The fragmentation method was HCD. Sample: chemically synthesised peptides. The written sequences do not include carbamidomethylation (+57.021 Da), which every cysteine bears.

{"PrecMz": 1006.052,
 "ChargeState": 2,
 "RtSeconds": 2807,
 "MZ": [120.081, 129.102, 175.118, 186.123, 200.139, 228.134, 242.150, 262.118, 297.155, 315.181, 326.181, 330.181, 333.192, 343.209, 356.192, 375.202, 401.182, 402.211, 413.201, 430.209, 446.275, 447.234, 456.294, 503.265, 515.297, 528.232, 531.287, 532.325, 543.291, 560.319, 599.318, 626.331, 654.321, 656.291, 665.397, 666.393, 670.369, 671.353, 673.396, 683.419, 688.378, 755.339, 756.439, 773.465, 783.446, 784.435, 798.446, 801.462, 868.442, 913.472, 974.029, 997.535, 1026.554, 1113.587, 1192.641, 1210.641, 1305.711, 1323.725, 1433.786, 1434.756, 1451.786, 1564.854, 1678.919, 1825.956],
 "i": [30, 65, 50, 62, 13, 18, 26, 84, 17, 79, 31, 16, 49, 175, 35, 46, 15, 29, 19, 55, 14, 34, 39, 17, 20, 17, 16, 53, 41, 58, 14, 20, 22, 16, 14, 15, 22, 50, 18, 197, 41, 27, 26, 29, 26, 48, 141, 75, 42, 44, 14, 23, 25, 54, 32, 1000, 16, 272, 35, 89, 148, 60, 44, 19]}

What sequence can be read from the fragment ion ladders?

For the precursor at m/z 1006.052 in charge state 2+, the neutral mass is 2010.089 Da.

We read the y series from the C-terminus, starting from water plus a proton (19.018):
y1 175.118: +156.100 = R
y3 343.209: +168.091 = a gap consistent with A + P
y4 456.294: +113.085 = L/I
y6 683.419: +227.125 = a gap consistent with A + R, or L/I + N, or Q + V
y7 798.446: +115.027 = D
y8 913.472: +115.026 = D
y9 1026.554: +113.082 = L/I
y10 1113.587: +87.033 = S
y11 1210.641: +97.054 = P
y12 1323.725: +113.084 = L/I
y13 1451.786: +128.061 = Q
y14 1564.854: +113.068 = L/I
Step from the final y ion to the whole peptide (MH+): 446.24 = a stretch that the mass alone does not identify

b ladder as read from the N-terminus, with a proton (1.007) as the base:
b2 186.123: +185.116 = a gap consistent with G + K
b3 333.192: +147.069 = F
b4 447.234: +114.042 = N
b5 560.319: +113.085 = L/I
b6 688.378: +128.059 = Q
b7 801.462: +113.084 = L/I

That gives <gap 185.116>FNLQLPSLDD<gap 227.125>L<gap 168.091>R; these steps do not settle the rest. Mass does not tell L from I, so L stands for either.

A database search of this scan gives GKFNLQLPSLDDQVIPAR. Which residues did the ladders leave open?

- GK: calculated 185.116, observed 185.116
- QV: calculated 227.127, observed 227.125
- PA: calculated 168.090, observed 168.091
Calculated mass 2010.090 Da; observed 2010.089 Da.

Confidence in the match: 0.99
What each peak is: 175.118 = y1 | 343.209 = y3 | 456.294 = y4 | 683.419 = y6 | 798.446 = y7 | 913.472 = y8 | 1026.554 = y9 | 1113.587 = y10 | 1210.641 = y11 | 1323.725 = y12 | 1451.786 = y13 | 1564.854 = y14 | 1678.919 = y15 | 186.123 = b2 | 333.192 = b3 | 447.234 = b4 | 560.319 = b5 | 688.378 = b6 | 801.462 = b7 | 326.181 = y3-NH3 | 666.393 = y6-NH3 | 1192.641 = y11-H2O | 1305.711 = y12-H2O | 1433.786 = y13-H2O | 1434.756 = y13-NH3 | 315.181 = b3-H2O | 430.209 = b4-NH3 | 543.291 = b5-NH3 | 670.369 = b6-H2O | 671.353 = b6-NH3 | 783.446 = b7-H2O | 784.435 = b7-NH3 | 532.325 = a5 | 773.465 = a7 | 997.535 = prec-NH3(2+) | 200.139 = internal NL-CO | 228.134 = internal NL | 242.150 = internal LQ | 262.118 = internal FN | 356.192 = internal NLQ | 375.202 = internal FNL | 413.201 = internal PSLD | 528.232 = internal PSLDD | 656.291 = internal PSLDDQ | 120.081 = F immonium